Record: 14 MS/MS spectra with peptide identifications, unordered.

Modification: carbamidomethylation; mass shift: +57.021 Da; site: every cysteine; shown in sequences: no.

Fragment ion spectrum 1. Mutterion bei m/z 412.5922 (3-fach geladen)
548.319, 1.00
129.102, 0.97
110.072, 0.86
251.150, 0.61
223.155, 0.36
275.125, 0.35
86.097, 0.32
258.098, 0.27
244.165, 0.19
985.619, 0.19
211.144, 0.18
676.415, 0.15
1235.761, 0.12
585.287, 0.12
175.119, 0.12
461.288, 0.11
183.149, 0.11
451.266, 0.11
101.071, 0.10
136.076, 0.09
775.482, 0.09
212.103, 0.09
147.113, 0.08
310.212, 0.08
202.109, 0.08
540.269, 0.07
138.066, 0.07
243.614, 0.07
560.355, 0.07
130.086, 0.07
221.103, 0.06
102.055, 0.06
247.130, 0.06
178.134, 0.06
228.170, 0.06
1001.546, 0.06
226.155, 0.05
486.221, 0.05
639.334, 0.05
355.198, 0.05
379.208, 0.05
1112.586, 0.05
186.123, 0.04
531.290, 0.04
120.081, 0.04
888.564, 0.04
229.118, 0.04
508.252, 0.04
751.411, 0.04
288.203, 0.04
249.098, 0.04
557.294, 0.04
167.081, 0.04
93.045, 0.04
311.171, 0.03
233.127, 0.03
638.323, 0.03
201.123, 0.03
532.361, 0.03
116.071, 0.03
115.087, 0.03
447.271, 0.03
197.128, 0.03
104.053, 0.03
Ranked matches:
1. HLPLVKPYLR - confident, 99%
What each peak is: 86.097 = immonium L/I; 110.072 = immonium H; 136.076 = immonium Y; 175.119 = y1; 183.149 = int LP-CO; 211.144 = int LP; 223.155 = a2; 226.155 = int KP; 228.170 = int VK; 251.150 = b2; 288.203 = y2; 310.212 = int PLV; 451.266 = y3; 461.288 = b4; 531.290 = y4-NH3; 532.361 = a5; 548.319 = y4; 560.355 = b5; 676.415 = y5; 775.482 = y6; 888.564 = y7; 985.619 = y8; 1235.761 = parent

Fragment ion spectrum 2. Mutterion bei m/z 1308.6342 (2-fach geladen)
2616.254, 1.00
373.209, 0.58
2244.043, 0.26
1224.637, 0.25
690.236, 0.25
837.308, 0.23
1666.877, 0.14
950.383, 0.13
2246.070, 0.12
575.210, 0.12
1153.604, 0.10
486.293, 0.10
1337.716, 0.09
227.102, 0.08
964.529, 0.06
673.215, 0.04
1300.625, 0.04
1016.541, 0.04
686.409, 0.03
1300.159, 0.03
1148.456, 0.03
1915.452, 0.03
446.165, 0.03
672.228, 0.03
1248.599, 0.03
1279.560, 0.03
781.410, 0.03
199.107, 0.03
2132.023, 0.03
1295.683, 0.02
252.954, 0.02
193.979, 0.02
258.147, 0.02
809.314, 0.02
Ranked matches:
1. (-17.03)-QYGNEDFLSELIAHACVSILPEK - confident, 99%
What each peak is: 199.107 = int PE-CO; 227.102 = int PE; 258.147 = y2-H2O; 373.209 = y3; 446.165 = b4; 486.293 = y4; 575.210 = b5; 672.228 = b6-H2O; 673.215 = b6-NH3; 686.409 = y6; 690.236 = b6; 781.410 = y14-H2O 2+; 809.314 = a7; 837.308 = b7; 950.383 = b8; 1016.541 = y9; 1148.456 = b10-H2O; 1153.604 = y10; 1224.637 = y11; 1279.560 = b11; 1337.716 = y12; 1666.877 = y15; 2244.043 = b20; 2616.254 = parent

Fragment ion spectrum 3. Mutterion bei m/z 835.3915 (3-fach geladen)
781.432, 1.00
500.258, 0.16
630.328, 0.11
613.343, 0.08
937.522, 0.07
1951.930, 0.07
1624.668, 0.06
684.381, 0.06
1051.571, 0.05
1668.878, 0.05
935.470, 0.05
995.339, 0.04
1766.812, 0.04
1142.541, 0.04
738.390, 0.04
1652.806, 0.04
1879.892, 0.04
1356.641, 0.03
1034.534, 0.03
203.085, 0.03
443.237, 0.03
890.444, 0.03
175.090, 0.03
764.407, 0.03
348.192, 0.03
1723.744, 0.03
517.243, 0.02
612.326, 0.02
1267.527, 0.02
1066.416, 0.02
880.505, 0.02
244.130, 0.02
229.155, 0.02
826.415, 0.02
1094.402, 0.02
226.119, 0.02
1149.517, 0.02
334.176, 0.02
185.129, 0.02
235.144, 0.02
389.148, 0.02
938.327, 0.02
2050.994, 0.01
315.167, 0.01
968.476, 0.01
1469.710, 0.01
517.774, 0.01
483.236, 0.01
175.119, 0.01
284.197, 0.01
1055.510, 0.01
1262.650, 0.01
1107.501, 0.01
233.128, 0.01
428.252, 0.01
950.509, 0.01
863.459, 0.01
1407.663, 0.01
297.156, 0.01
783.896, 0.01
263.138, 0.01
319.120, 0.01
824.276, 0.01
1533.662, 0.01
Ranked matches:
1. AMADKLPYGCCWNGVPAIGPNGR - confident, 99%
What each peak is: 175.090 = a2; 175.119 = y1; 185.129 = int AI; 203.085 = b2; 244.130 = int DK; 315.167 = int ADK; 334.176 = y7-NH3 2+; 389.148 = b4; 428.252 = int ADKL; 443.237 = y4; 483.236 = y5-NH3; 500.258 = y5; 517.243 = b5; 517.774 = y11-NH3 2+; 612.326 = b6-H2O; 613.343 = y6; 630.328 = b6; 684.381 = y7; 764.407 = y8-NH3; 781.432 = y8; 880.505 = y9; 890.444 = b8; 937.522 = y10; 1034.534 = y11-NH3; 1051.571 = y11; 1107.501 = b10; 1142.541 = y21-H2O 2+; 1267.527 = b11; 1624.668 = b14; 1723.744 = b15

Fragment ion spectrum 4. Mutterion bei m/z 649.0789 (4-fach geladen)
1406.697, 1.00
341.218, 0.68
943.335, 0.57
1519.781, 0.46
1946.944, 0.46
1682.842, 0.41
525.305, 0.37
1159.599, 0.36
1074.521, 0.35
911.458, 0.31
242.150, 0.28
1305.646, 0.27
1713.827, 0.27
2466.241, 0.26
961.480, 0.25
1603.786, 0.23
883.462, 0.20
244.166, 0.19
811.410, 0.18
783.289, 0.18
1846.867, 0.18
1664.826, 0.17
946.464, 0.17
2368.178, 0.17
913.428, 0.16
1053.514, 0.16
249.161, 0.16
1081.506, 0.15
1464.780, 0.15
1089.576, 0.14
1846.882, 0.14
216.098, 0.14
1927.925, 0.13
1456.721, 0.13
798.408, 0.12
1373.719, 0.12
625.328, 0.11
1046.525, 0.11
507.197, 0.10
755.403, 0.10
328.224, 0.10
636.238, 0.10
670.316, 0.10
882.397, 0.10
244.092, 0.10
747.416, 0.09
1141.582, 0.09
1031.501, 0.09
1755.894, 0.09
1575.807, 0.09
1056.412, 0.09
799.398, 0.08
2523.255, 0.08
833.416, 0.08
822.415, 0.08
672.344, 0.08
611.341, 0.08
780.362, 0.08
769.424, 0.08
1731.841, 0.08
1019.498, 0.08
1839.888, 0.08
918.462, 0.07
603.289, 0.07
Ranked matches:
1. AGPGERETLYITTDKYCIPSPPK - confident, 99%
What each peak is: 244.166 = y2; 341.218 = y3; 525.305 = y5; 670.316 = int PGERET; 780.362 = b8-H2O; 822.415 = y21 3+; 833.416 = y14-NH3 2+; 883.462 = a9; 911.458 = b9; 961.480 = y8; 1046.525 = a10; 1074.521 = b10; 1089.576 = y9; 1305.646 = y11; 1406.697 = y12; 1519.781 = y13; 1664.826 = y14-H2O; 1682.842 = y14; 2368.178 = y20

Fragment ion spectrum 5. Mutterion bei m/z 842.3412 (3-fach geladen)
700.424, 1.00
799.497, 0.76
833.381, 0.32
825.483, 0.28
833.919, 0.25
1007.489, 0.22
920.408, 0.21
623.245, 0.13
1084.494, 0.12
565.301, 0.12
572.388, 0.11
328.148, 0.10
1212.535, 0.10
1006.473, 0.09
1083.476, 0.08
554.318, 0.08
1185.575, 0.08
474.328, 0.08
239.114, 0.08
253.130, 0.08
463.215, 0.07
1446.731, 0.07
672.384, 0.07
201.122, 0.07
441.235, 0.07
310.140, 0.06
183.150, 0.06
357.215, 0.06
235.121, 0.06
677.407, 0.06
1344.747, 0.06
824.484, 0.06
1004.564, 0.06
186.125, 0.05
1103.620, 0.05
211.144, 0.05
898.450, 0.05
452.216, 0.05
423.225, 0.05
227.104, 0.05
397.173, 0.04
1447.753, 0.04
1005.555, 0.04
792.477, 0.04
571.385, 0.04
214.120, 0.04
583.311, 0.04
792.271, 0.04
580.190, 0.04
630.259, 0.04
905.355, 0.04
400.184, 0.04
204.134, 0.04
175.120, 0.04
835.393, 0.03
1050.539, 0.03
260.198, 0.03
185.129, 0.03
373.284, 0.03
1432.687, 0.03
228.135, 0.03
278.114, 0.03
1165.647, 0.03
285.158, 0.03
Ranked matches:
1. ATCSCPDICTFEYSPLCGSDGK - probable, 90%
What each peak is: 186.125 = y2-H2O; 204.134 = y2; 463.215 = y5; 580.190 = b5; 623.245 = y6; 792.271 = b7; 833.381 = y8; 905.355 = b8; 920.408 = y9; 1083.476 = y10; 1212.535 = y11

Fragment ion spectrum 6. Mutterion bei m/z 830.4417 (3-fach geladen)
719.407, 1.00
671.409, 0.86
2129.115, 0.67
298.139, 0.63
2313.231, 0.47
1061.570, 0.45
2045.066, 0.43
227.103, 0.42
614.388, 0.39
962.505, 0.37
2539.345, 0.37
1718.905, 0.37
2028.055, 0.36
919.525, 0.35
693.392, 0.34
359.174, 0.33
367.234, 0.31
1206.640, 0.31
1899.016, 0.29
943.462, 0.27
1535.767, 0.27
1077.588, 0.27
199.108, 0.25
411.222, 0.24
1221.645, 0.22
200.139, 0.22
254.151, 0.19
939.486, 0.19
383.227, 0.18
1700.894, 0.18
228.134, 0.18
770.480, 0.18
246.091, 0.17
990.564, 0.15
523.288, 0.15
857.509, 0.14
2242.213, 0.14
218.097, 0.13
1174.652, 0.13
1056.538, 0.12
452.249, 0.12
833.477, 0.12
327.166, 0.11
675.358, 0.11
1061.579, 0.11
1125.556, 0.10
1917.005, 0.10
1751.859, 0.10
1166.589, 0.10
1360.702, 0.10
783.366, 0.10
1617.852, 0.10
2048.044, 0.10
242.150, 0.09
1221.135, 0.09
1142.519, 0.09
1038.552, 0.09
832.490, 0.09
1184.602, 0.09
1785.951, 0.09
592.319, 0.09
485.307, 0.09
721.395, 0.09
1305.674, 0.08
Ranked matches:
1. NMLLDEGGLLQVESASLPVASFAK - probable, 90%
What each peak is: 200.139 = y2-H2O; 218.097 = a2; 228.134 = int GGL; 246.091 = b2; 359.174 = b3; 452.249 = y4; 523.288 = y5; 719.407 = y7; 832.490 = y8; 919.525 = y9; 943.462 = b9; 990.564 = y10; 1056.538 = b10; 1077.588 = y11; 1166.589 = b11-H2O; 1184.602 = b11; 1206.640 = y12

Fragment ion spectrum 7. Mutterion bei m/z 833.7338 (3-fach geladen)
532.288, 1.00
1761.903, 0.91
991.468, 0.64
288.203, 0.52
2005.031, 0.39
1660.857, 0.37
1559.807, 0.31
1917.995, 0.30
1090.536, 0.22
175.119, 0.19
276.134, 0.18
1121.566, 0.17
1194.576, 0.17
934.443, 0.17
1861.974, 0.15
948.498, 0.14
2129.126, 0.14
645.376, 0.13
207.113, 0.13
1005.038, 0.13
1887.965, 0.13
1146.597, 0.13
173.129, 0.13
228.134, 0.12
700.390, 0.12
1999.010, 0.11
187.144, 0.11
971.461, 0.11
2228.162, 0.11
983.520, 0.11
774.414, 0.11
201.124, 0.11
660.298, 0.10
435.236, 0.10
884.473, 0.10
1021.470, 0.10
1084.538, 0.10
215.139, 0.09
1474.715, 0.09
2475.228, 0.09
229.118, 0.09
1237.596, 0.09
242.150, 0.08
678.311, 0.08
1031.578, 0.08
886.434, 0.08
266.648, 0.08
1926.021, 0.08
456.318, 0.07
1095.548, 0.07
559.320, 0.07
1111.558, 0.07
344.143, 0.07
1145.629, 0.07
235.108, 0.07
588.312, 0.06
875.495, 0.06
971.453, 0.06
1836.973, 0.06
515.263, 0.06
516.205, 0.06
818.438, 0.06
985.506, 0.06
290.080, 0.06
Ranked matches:
1. SFSGDIAIDDLQFVGCELPPYR - confident, 99%
What each peak is: 175.119 = y1; 207.113 = a2; 235.108 = b2; 266.648 = y4 2+; 344.143 = int IDD; 435.236 = y3; 515.263 = y4-NH3; 532.288 = y4; 645.376 = y5; 660.298 = b7-H2O; 678.311 = b7; 774.414 = y6; 934.443 = y7; 991.468 = y8; 1090.536 = y9; 1237.596 = y10

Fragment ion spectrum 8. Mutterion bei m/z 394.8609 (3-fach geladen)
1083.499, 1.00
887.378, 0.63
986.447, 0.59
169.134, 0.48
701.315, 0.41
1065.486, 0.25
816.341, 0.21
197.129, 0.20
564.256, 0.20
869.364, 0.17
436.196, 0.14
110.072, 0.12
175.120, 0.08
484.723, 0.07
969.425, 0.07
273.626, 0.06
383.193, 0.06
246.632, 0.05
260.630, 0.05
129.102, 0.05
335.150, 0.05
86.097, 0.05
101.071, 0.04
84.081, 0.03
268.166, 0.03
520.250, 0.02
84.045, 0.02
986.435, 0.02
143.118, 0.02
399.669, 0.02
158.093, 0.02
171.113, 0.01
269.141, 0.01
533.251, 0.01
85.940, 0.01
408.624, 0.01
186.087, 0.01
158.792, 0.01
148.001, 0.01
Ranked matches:
1. VPVADHQTCR - confident, 99%
What each peak is: 84.045 = immonium Q-NH3; 101.071 = immonium Q; 110.072 = immonium H; 143.118 = int VA-CO; 158.093 = y1-NH3; 169.134 = a2; 171.113 = int VA; 175.120 = y1; 197.129 = b2; 268.166 = int PVA; 273.626 = y4-H2O 2+; 335.150 = y2; 383.193 = int PVAD; 399.669 = y6-H2O 2+; 436.196 = y3; 484.723 = y8-H2O 2+; 520.250 = int PVADH; 533.251 = y9-H2O 2+; 564.256 = y4; 701.315 = y5; 816.341 = y6; 869.364 = y7-H2O; 887.378 = y7; 969.425 = y8-NH3; 986.447 = y8; 1065.486 = y9-H2O; 1083.499 = y9

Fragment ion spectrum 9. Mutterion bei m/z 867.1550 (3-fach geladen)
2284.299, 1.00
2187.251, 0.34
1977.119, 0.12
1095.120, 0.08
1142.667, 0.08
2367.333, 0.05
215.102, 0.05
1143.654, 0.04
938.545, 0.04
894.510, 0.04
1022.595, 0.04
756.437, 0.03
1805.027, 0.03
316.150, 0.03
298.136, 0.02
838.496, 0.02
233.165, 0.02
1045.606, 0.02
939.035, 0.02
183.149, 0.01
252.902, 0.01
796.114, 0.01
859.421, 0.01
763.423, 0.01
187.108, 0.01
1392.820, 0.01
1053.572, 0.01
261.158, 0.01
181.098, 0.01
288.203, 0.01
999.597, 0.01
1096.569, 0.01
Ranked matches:
1. VDTPPLTAEGLLEQIKENIHLLR - confident, 99%
What each peak is: 187.108 = a2; 215.102 = b2; 261.158 = y4-NH3 2+; 288.203 = y2; 298.136 = b3-H2O; 316.150 = b3; 838.496 = y14 2+; 894.510 = y7; 938.545 = y16 2+; 1022.595 = y8; 1045.606 = y18 2+; 1142.667 = y20 2+; 1392.820 = y11; 1805.027 = y15; 1977.119 = y17; 2187.251 = y19; 2284.299 = y20; 2367.333 = y21-H2O

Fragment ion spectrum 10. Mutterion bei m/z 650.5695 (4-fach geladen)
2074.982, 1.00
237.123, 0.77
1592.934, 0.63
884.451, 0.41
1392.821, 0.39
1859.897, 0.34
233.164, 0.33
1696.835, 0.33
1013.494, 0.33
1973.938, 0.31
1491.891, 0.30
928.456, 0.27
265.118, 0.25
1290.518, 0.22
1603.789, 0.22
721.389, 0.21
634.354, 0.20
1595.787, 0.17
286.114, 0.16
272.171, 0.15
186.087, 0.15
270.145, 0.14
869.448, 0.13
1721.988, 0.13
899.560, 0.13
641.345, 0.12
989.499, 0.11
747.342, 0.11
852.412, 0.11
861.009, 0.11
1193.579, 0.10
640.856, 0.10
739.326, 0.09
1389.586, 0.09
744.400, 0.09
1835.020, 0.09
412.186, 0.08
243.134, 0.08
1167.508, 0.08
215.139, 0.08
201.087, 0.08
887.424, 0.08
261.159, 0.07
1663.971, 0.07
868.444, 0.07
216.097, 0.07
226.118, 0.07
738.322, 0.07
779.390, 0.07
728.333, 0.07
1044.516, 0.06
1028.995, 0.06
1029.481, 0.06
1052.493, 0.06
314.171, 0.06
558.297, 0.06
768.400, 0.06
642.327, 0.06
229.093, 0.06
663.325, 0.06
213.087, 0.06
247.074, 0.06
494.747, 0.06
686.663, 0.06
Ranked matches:
1. TYFITNYTYENKDKELQATEK - probable, 90%
What each peak is: 237.123 = a2; 265.118 = b2; 412.186 = b3; 1028.995 = y17-H2O 2+; 1029.481 = y17-NH3 2+; 1044.516 = y9-NH3; 1595.787 = y13; 1696.835 = y14; 1859.897 = y15; 1973.938 = y16; 2074.982 = y17

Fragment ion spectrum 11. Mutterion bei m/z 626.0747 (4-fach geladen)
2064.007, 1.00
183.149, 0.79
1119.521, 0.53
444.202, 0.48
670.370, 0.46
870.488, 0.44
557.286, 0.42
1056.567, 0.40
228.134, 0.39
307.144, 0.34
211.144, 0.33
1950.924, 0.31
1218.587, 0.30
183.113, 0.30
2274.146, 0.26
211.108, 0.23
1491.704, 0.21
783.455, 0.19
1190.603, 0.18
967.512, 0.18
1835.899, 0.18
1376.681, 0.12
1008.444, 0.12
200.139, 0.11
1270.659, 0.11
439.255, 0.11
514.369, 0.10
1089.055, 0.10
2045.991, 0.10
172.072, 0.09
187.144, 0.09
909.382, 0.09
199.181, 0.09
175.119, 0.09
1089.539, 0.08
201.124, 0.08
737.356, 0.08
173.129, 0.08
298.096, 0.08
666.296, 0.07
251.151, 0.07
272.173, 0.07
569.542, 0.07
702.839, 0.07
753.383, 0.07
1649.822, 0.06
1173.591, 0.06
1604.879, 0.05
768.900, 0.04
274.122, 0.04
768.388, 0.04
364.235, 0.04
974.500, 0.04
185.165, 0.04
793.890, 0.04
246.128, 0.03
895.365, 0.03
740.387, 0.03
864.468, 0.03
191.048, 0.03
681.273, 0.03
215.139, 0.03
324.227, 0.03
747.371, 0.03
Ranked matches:
1. INPILDWNHQDVWSILLHCK - confident, 99%
What each peak is: 173.129 = int SI-CO; 183.113 = int SI-H2O; 183.149 = int PI-CO; 200.139 = a2; 201.124 = int SI; 211.108 = b2-NH3; 211.144 = int PI; 228.134 = b2; 251.151 = int LH; 298.096 = int HC; 307.144 = y2; 324.227 = int PIL; 364.235 = int LLH; 439.255 = int PILD; 444.202 = y3; 557.286 = y4; 670.370 = y5; 768.388 = y12 2+; 783.455 = y6; 870.488 = y7; 1056.567 = y8; 1089.055 = y17 2+; 1270.659 = y10; 1649.822 = y13; 1835.899 = y14; 1950.924 = y15; 2045.991 = y16-H2O; 2064.007 = y16; 2274.146 = y18

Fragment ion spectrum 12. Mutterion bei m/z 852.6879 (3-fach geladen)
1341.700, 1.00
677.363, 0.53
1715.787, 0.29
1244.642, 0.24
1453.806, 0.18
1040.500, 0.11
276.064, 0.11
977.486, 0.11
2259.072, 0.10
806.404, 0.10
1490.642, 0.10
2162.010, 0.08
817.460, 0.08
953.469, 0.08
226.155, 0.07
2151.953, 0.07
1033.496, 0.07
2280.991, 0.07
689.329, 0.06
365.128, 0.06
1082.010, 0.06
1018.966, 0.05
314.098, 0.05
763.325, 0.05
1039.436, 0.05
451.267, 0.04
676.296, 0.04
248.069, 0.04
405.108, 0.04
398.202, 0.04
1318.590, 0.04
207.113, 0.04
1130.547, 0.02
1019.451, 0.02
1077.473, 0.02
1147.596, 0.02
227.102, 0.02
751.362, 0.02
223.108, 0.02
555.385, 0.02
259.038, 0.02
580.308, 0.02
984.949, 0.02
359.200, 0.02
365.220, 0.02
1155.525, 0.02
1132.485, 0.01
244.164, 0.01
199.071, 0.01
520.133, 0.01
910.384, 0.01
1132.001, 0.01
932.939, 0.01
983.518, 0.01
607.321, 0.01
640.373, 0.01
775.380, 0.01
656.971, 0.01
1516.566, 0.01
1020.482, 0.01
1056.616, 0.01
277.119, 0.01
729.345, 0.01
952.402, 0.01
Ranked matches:
1. DCEDSSFPKGDYDSFEPELYR - confident, 99%
What each peak is: 248.069 = a2; 276.064 = b2; 398.202 = int PKGD; 405.108 = b3; 451.267 = y3; 520.133 = b4; 580.308 = y4; 676.296 = int PKGDYD; 677.363 = y5; 806.404 = y6; 953.469 = y7; 1018.966 = y17 2+; 1040.500 = y8; 1132.001 = y19-H2O 2+; 1132.485 = y19-NH3 2+; 1155.525 = y9; 1318.590 = y10; 1490.642 = y12; 1516.566 = b13; 1715.787 = y14; 2151.953 = y18; 2280.991 = y19

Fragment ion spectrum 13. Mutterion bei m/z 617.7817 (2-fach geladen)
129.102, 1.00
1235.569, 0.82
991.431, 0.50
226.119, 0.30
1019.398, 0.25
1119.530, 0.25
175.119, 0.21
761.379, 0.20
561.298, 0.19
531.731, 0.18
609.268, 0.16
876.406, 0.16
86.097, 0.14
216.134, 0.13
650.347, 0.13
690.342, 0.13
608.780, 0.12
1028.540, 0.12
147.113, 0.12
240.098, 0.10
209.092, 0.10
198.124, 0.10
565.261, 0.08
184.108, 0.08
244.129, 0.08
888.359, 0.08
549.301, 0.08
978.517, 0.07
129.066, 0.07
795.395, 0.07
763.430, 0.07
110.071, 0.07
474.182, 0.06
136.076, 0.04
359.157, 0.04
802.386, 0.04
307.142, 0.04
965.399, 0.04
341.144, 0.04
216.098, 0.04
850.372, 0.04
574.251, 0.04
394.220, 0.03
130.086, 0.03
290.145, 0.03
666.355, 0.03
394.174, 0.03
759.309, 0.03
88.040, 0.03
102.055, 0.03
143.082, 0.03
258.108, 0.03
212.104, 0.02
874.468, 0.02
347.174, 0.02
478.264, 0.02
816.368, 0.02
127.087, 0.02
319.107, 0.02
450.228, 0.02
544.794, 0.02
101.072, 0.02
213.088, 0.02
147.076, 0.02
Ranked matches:
1. DKDDAESAIDR - confident, 99%
What each peak is: 86.097 = immonium L/I; 88.040 = a1; 102.055 = immonium E; 175.119 = y1; 216.134 = a2; 226.119 = b2-H2O; 244.129 = b2; 290.145 = y2; 341.144 = b3-H2O; 359.157 = b3; 474.182 = b4; 561.298 = y5; 608.780 = parent-H2O 2+; 609.268 = parent-NH3 2+; 690.342 = y6; 761.379 = y7; 876.406 = y8; 991.431 = y9; 1119.530 = y10

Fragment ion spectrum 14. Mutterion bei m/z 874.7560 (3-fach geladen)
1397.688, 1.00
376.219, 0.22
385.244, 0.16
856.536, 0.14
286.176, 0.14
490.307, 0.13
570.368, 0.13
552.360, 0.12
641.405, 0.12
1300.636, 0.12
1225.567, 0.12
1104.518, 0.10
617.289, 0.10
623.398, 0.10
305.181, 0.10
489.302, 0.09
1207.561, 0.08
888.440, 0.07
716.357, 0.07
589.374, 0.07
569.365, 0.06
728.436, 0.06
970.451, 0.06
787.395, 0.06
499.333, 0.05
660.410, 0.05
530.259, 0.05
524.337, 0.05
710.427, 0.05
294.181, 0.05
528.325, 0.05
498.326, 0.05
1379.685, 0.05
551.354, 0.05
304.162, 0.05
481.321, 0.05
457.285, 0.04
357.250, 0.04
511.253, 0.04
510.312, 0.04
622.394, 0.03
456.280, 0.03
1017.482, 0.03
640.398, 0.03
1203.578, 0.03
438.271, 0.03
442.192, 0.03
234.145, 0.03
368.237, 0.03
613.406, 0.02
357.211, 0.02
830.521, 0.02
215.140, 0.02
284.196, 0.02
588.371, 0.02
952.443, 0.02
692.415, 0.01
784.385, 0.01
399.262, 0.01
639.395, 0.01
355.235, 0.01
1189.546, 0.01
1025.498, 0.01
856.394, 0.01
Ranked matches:
1. EAEKAPTQDPSAPPVSETAVSPEER - confident, 99%
What each peak is: 294.181 = int PPV; 304.162 = y2; 442.192 = int PTQD; 511.253 = b5-H2O; 530.259 = y4; 617.289 = y5; 716.357 = y6; 787.395 = y7; 888.440 = y8; 952.443 = b9-H2O; 970.451 = b9; 1017.482 = y9; 1104.518 = y10; 1203.578 = y11; 1207.561 = b12-H2O; 1225.567 = b12; 1300.636 = y12; 1379.685 = y13-H2O; 1397.688 = y13

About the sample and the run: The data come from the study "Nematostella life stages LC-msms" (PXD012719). The sample material stems from Nematostella vectensis. Enzymatic digestion was performed using trypsin. The instrument was Q Exactive. Where isotope peaks gave a fragment's charge, it was converted to its singly charged m/z.